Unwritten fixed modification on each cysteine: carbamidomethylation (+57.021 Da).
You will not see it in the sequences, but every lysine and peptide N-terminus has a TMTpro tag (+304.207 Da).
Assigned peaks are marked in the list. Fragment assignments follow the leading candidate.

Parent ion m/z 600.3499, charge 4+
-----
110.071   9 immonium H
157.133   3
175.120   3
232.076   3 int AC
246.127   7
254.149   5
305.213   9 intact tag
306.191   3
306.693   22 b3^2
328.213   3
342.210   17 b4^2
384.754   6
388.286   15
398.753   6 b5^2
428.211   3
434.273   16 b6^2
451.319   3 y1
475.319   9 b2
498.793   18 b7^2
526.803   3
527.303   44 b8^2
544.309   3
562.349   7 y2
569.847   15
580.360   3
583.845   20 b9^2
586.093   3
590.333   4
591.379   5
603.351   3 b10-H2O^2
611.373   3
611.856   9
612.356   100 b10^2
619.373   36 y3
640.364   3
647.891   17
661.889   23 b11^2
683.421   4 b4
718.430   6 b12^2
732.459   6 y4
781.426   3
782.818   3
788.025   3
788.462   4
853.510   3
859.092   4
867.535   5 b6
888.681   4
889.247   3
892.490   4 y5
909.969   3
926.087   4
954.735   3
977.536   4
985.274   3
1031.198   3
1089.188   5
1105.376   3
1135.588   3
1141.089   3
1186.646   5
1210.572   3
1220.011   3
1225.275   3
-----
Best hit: VAHALAEGLGVIACIGE[-18.0106]K
Posterior probability: 85%
Formula: C95[13C]14H182N24[15N]4O29S; Mass error: +0.2 ppm; Matched intensity: 66%; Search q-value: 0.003; Source protein: Triosephosphate isomerase (TPI1, P60174); Neutral mass: 2397.370 Da; Stretches of unproven order: V1-A2

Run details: The sample was prepared from Homo sapiens. Sample details: run type: fraction series; material: spinal cord tissue; extract: high-pH reversed-phase peptide fraction; fraction: 25. Protease used: trypsin. MS2 spectra: HCD, acquired on Orbitrap Astral.